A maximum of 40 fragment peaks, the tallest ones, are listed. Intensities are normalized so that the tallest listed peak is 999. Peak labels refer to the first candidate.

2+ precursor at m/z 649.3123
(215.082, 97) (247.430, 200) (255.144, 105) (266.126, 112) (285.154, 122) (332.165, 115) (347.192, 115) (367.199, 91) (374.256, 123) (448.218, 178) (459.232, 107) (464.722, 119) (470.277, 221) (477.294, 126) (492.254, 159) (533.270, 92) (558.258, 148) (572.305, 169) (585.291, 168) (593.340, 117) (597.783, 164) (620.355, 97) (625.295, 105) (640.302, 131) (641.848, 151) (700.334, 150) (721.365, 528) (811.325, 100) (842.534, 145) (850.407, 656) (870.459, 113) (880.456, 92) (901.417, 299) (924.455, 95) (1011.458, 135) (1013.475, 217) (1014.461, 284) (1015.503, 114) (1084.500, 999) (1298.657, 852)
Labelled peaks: 721.365 = y6, 850.407 = y7 +E, 1013.475 = y8 +Y, 1084.500 = y9 +A, 285.154 = b3 +NVA, 448.218 = b4 +Y, 255.144 = y2-17, 640.302 = parent-18(2+)
Hits:
1) NVAYEASQYPR, fairly high, 90%
Modified residues: none; Mass error: +0.1 ppm; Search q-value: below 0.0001; Source protein: O-glycoside alpha-1,2-mannosyltransferase homolog 5 (omh5, Q96WW1); Location: 73-83; Species: Schizosaccharomyces pombe; Precursor neutral mass: 1296.610 Da; Residues whose order the peaks leave open: N1-V2, A6-R11

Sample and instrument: The sample analysed here came from Schizosaccharomyces pombe 927. Conditions of this sample: material: mitochondria; extract: anti-cMyc immunoprecipitate. Digestion enzyme: trypsin. Source instrument: timsTOF Pro.